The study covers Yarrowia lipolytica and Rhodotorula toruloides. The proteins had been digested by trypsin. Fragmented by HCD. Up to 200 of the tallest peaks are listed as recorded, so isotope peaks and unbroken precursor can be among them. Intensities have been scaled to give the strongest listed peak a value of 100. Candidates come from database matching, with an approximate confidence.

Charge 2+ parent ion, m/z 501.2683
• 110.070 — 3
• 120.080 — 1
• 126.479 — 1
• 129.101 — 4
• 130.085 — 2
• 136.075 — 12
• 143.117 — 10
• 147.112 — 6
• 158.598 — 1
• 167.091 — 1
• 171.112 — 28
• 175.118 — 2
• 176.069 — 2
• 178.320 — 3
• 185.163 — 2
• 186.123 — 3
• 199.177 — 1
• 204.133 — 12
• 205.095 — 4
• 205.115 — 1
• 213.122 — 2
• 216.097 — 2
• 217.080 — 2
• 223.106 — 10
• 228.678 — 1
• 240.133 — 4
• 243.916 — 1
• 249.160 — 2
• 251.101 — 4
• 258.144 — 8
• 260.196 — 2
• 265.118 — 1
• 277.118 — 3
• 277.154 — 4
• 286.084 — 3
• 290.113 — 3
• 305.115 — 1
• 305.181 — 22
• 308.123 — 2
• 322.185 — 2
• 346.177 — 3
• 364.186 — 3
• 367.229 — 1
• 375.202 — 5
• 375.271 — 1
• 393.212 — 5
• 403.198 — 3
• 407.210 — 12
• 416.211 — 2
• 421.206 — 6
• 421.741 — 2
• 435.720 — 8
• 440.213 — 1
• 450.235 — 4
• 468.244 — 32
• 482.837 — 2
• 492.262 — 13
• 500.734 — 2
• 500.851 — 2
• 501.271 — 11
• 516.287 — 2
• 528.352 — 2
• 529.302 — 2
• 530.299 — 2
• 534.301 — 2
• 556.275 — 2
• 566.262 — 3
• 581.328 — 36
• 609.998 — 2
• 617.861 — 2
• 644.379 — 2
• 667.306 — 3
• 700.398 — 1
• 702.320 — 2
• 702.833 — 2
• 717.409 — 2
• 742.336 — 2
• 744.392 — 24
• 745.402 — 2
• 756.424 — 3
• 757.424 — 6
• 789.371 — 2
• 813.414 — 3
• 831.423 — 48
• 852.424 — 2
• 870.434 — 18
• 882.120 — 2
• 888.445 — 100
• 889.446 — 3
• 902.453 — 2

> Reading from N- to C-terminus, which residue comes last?
Lysine, written K.

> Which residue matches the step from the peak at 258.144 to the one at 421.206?
Subtraction gives 163.062, which matches the residue mass of tyrosine (Y) (163.063).

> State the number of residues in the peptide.
9 residues in total.

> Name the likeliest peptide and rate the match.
{"LGSYLYTGK": "almost certain, 99%"}

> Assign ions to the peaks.
129.101 y1-H2O | 130.085 y1-NH3 | 136.075 imm Y | 143.117 a2 | 147.112 y1 | 171.112 b2 | 186.123 y2-H2O | 204.133 y2 | 223.106 int SY-CO | 240.133 b3-H2O | 249.160 int YL-CO | 251.101 int SY | 258.144 b3 | 265.118 int YT | 277.154 int YL | 290.113 int GSY-H2O | 305.181 y3 | 308.123 int GSY | 364.186 y6-NH3++ | 393.212 a4 | 403.198 b4-H2O | 407.210 y7-H2O++ | 416.211 y7++ | 421.206 b4 | 435.720 y8-H2O++ | 440.213 int YLY | 450.235 y4-H2O | 468.244 y4 | 492.262 precursor-H2O++ | 516.287 b5-H2O | 581.328 y5 | 744.392 y6 | 745.402 y6 iso1 | 813.414 y7-H2O | 831.423 y7 | 870.434 y8-H2O | 888.445 y8 | 889.446 y8 iso1

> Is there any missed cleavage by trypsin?
None present.